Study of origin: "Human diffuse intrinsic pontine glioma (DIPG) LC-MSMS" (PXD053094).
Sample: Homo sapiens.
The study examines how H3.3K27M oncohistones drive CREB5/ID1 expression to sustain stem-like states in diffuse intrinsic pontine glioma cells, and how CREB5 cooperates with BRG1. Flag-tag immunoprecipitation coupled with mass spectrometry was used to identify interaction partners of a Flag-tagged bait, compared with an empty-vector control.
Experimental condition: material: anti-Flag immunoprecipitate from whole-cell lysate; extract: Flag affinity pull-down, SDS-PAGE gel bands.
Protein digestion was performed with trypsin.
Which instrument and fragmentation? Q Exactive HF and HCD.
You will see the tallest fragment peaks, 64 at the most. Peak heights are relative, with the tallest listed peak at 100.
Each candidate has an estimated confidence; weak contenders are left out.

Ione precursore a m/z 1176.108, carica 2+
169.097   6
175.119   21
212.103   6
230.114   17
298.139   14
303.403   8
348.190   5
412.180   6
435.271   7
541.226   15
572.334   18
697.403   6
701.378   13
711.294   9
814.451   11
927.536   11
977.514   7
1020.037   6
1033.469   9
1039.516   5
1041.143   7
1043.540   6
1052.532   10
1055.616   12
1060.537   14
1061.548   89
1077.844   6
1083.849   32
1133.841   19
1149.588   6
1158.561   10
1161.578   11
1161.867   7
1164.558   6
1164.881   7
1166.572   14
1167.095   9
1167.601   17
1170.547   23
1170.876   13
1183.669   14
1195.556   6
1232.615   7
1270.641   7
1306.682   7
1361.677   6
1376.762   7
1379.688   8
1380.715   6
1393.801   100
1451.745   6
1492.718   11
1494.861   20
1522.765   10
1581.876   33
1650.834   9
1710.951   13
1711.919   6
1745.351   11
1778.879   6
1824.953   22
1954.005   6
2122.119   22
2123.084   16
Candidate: TQPAENESTPIQQLLEHFLR [99%]
Monoisotopic mass: 2350.1917 Da; Intensity explained: 61%; Bond coverage: 15 of 19; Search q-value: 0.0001; Protein match: Bromodomain-containing protein 9 (BRD9, Q9H8M2); Residues: 131-150; Observed mass: 2350.201 Da
Explained peaks:
175.119 y(1) +R
435.271 y(3) +FL
572.334 y(4) +H
701.378 y(5) +E
814.451 y(6) +L
927.536 y(7) +L
1055.616 y(8) +Q
1183.669 y(9) +Q
1393.801 y(11) +PI
697.403 y(11)++
1494.861 y(12) +T
1581.876 y(13) +S
1710.951 y(14) +E
1824.953 y(15) +N
1954.005 y(16) +E
977.514 y(16)++
2122.119 y(18) +PA
1061.548 y(18)++
230.114 b(2) +TQ
1650.834 b(15)
1376.762 y(11)-NH3
1052.532 y(18)-H2O++
212.103 b(2)-H2O
1167.095 precursor-H2O++
1167.601 precursor-NH3++
169.097 int(PA)
298.139 int(PAE)
541.226 int(PAENE)